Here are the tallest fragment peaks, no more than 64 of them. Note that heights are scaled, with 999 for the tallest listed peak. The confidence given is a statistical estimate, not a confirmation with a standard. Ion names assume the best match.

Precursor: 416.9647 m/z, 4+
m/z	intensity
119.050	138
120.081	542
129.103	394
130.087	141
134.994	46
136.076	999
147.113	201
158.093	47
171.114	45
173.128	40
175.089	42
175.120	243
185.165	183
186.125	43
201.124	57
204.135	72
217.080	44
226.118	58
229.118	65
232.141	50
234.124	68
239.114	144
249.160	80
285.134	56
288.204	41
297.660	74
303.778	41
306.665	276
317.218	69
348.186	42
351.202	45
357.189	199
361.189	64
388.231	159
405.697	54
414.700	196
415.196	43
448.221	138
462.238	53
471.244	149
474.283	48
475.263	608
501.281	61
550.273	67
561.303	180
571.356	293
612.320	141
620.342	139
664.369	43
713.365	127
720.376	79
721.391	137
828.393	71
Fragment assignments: 175.120 -> y1 | 232.141 -> y2 | 388.231 -> y4 | 475.263 -> y5 | 612.320 -> y6 | 306.665 -> y6++ | 713.365 -> y7 | 357.189 -> y7++ | 828.393 -> y8 | 414.700 -> y8++ | 471.244 -> y9++ | 448.221 -> b4 | 561.303 -> b5 | 158.093 -> y1-NH3 | 297.660 -> y6-H2O++ | 348.186 -> y7-H2O++ | 405.697 -> y8-H2O++ | 462.238 -> y9-H2O++ | 226.118 -> b2-H2O | 186.125 -> internal KG | 201.124 -> internal LD-CO | 217.080 -> internal DT | 229.118 -> internal LD | 239.114 -> internal TH | 120.081 -> imm. F | 136.076 -> imm. Y
Likeliest peptide: DKGFLYLDTHSGVGR
Estimated probability: 99%
PTMs: none; Calculated monoisotopic mass: 1663.8318 Da; Error: -1.3 ppm; Share of listed intensity explained: 64%; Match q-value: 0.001; Observed mass: 1663.830 Da; Order not shown by the fragments: D1-F4, G12-V13

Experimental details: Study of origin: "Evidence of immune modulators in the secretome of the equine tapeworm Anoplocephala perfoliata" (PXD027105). Adult equine tapeworms were maintained in vitro and their secretome was fractionated by size exclusion chromatography into extracellular vesicles (EVs) and EV-depleted excretory-secretory products (ESP). Proteomics profiled whole EVs, trypsin-shaved EV surface proteins and EV-depleted ESP to identify putative immune modulators, searched against a new de novo transcriptome. The sample: organism: Anoplocephala perfoliata; material: excretory-secretory products (culture supernatant of adult worms); medium: supplemented DMEM; time: 5 h in vitro maintenance. Digestion enzyme: trypsin. Analysis was carried out on Q Exactive HF.